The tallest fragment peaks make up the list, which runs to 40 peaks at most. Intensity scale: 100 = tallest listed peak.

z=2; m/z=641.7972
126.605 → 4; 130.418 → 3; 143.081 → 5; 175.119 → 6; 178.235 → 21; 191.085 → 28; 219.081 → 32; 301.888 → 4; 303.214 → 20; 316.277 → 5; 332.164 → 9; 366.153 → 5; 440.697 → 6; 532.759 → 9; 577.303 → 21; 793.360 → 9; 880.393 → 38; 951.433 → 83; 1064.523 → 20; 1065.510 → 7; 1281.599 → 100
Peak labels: 175.119 (y1 +R), 303.214 (y2 +K), 793.360 (y6), 880.393 (y7 +S), 440.697 (y7²⁺), 951.433 (y8 +A), 1064.523 (y9 +I), 532.759 (y9²⁺), 219.081 (b2 +SM), 332.164 (b3 +I), 191.085 (a2)
Interpretation: SMIASC[Carbamidomethyl]SQDKR
P(correct): 0.99
Could also be: none found
PTMs: carbamidomethylation on C6 | Elemental formula: C49H87N17O19S2 | Calculated monoisotopic mass: 1281.5806 Da | Mass error: -0.6 ppm | Share of listed intensity explained: 60% | Backbone bonds with an ion: 6 of 10 | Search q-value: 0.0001 | Protein: Protein SEC13 homolog (LOC113505023, A0A7E5WRE9) | Position in protein: 227-237 | Residues the ladder does not order: S1-M2, C6-D9

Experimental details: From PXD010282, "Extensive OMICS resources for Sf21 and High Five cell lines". Organisms in this study: Spodoptera frugiperda and Trichoplusia ni. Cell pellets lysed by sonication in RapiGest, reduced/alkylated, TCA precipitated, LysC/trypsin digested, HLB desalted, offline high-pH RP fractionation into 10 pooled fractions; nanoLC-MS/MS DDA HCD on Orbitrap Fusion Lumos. Sample conditions: strain: High Five; material: cells; extract: tryptic peptides, high pH reversed-phase prefractionated; method: MaxQuant Andromeda peak list, HCD FTMS. Peptides were produced with trypsin as the protease. Charge deconvolution was applied to those fragments whose charge was readable.